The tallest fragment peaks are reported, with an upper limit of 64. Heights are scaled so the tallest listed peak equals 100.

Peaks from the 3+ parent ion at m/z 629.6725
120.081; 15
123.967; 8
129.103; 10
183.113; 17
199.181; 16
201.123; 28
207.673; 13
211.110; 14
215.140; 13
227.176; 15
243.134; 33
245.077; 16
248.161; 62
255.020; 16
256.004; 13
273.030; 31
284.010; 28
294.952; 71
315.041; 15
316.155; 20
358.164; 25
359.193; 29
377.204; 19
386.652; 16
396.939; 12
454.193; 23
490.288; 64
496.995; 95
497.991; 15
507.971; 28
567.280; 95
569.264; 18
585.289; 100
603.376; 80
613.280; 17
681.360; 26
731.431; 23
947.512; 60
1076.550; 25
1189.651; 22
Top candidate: EVENLILEN[Deamidated]TQLLETK
Probability: 0.98
PTMs: deamidation on N9; Molecular formula: C82H139N19O31; Theoretical neutral mass: 1885.9884 Da; Bond coverage: 10 of 15; Source protein: C-Jun-amino-terminal kinase-interacting protein 4 (SPAG9, O60271); Residues: 409-424; Measured neutral mass: 1885.996 Da; Residues whose order the peaks leave open: E1-E3, N4-L5, N9-T10, T15-K16
Explained peaks: 248.161 -> y2 | 377.204 -> y3 | 490.288 -> y4 | 603.376 -> y5 | 731.431 -> y6 | 947.512 -> y8 | 1076.550 -> y9 | 1189.651 -> y10 | 358.164 -> b3 | 585.289 -> b5 | 129.103 -> y1-H2O | 359.193 -> y3-H2O | 211.110 -> b2-H2O | 454.193 -> b4-H2O | 567.280 -> b5-H2O | 201.123 -> a2 | 199.181 -> int LI-CO | 215.140 -> int LE-CO | 227.176 -> int LI | 243.134 -> int LE | 245.077 -> int EN[Deamidated]

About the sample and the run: organism=Homo sapiens. Proteins were digested with trypsin. Method used for fragmentation: HCD.